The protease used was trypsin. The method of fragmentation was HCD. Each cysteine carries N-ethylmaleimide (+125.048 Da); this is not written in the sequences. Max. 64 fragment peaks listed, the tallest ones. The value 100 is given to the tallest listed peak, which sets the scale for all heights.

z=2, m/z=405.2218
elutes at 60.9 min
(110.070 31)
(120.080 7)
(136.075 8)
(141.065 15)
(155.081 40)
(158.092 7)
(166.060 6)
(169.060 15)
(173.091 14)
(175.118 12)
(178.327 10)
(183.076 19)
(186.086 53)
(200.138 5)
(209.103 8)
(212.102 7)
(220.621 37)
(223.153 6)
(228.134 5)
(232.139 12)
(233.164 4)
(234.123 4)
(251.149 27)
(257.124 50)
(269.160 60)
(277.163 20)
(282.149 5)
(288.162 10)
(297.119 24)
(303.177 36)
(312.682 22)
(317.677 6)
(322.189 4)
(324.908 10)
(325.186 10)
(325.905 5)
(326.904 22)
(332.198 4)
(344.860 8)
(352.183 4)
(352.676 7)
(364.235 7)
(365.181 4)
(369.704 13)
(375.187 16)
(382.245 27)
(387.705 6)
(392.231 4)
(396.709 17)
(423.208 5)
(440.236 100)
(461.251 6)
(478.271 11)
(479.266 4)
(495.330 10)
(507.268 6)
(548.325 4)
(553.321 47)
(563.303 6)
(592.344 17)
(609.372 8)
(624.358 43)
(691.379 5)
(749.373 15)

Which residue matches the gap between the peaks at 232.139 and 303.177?
They sit 71.038 apart, and that matches alanine (A) (residue mass 71.037).

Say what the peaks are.
175.118 y1 +R, 232.139 y2 +G, 303.177 y3 +A, 440.236 y4 +H, 220.621 y4++, 553.321 y5 +L, 277.163 y5++, 624.358 y6 +A, 312.682 y6++, 369.704 y7++ +N, 186.086 b2 +AN, 257.124 b3 +A, 507.268 b5 +LH, 423.208 y4-NH3, 169.060 b2-NH3, 158.092 a2, 396.709 precursor-NH3++, 209.103 int(HA), 223.153 int(LH-CO), 251.149 int(LH), 322.189 int(ALH), 110.070 immonium H

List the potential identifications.
ANALHAGR
Probability correct: 99%

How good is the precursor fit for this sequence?
The calculated m/z comes out at 405.2225, for an error of -1.6 ppm.